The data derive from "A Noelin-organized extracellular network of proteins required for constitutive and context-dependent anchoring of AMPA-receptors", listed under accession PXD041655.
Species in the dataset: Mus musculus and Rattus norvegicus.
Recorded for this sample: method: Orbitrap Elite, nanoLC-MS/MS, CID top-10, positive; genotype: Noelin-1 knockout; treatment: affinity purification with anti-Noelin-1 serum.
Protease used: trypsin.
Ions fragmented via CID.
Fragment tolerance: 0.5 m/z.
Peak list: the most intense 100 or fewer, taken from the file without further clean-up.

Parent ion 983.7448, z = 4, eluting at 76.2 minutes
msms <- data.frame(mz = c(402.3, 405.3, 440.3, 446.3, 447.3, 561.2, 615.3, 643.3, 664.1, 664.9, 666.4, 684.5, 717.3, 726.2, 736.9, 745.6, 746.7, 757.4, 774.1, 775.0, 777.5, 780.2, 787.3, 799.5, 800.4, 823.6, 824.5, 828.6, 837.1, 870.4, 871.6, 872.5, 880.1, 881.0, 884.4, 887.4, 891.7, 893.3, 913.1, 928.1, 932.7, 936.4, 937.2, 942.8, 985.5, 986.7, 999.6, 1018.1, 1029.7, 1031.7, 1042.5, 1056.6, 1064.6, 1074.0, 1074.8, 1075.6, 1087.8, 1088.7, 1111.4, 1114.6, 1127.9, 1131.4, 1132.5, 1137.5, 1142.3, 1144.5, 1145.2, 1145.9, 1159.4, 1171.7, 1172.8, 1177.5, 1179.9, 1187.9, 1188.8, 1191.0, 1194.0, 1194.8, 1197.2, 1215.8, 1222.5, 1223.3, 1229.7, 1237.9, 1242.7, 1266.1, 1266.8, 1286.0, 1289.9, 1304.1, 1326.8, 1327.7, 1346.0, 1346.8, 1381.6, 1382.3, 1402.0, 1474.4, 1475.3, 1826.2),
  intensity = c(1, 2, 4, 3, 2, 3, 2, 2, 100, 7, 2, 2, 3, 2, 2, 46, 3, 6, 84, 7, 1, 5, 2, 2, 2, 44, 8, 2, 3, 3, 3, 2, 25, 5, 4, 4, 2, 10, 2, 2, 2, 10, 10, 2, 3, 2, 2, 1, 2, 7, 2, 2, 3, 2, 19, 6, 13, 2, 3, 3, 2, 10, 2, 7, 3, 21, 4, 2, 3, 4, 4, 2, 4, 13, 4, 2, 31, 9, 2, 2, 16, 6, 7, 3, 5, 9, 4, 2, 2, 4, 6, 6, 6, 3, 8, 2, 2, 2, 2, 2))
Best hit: DPYGKPVDLWAC[Carbamidomethyl]GVILYILLVGYPPFWDEDQHR
Match confidence: very strong
Runners-up: none close
Chemical formula: C187H267N43O49S; Theoretical neutral mass: 3930.9444 Da; Share of listed intensity explained: 67%; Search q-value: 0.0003; Precursor neutral mass: 3930.950 Da; Residues whose order the peaks leave open: D1-K5, P6-V7, D8-W10, G13-V14, Y17-I18, P25-W27, D28-D30, Q31-R33
Ions assigned: y(3) = 440.3; b(5) = 561.2; y(9)^2 = 615.3; y(10)^2 = 664.1; y(11)^2 = 745.6; b(7) = 757.4; y(12)^2 = 774.1; y(6) = 799.5; y(13)^2 = 823.6; y(14)^2 = 880.1; b(16)^2 = 893.3; y(15)^2 = 936.4; y(17)^2 = 1074.8; b(19)^2 = 1087.8; y(18)^2 = 1131.4; b(20)^2 = 1144.5; b(10) = 1171.7; y(19)^2 = 1187.9; b(21)^2 = 1194.0; b(22)^2 = 1222.5; y(9) = 1229.7; b(11) = 1242.7; y(21)^2 = 1266.1; y(22)^2 = 1346.0